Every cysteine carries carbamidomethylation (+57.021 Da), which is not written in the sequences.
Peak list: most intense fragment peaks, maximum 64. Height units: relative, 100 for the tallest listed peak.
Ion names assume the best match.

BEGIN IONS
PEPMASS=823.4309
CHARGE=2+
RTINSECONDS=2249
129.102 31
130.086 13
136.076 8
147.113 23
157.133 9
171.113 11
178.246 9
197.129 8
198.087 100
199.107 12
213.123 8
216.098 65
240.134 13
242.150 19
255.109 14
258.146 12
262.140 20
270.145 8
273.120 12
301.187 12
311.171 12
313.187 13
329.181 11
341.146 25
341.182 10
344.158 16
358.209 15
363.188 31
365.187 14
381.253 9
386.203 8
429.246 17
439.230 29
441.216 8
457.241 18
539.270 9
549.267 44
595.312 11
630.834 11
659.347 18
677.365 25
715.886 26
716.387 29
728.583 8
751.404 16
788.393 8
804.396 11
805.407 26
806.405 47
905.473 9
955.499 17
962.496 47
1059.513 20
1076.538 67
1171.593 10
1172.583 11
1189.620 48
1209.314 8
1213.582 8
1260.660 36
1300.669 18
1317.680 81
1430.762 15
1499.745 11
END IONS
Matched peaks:
147.113	y1+
262.140	y2+
363.188	y3+
549.267	y4+
677.365	y5+
806.405	y6+
905.473	y7+
962.496	y8+
1076.538	y9+
1189.620	y10+
595.312	y10++
1260.660	y11+
630.834	y11++
1317.680	y12+
659.347	y12++
1430.762	y13+
715.886	y13++
751.404	y14++
216.098	b3+
329.181	b4+
386.203	b5+
457.241	b6+
1499.745	b15+
129.102	y1-H2O+
130.086	y1-NH3+
788.393	y6-H2O+
1059.513	y9-NH3+
198.087	b3-H2O+
311.171	b4-H2O+
439.230	b6-H2O+
301.187	a4+
358.209	a5+
429.246	a6+
171.113	int. LG
240.134	int. EK-H2O
242.150	int. ALG
258.146	int. EK
313.187	int. ALGA
716.387	y13++ 13C
ID: GSALGALNGVEKWTDK
Probability correct: 0.99
Other contenders: -
Formula: C72H116N20O24 | Theoretical neutral mass: 1644.8471 Da | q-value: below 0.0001 | Measured neutral mass: 1644.847 Da

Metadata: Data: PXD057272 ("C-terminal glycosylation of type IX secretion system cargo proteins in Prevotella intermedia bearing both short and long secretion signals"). Source organism: Prevotella intermedia ATCC 25611 = DSM 20706. Sample conditions: strain: ATCC 25611; medium: brain-heart infusion and tryptic soy broth with hemin, vitamin K and cysteine; time: 24 h growth. Cleaved with trypsin. MS used: Orbitrap Fusion Lumos.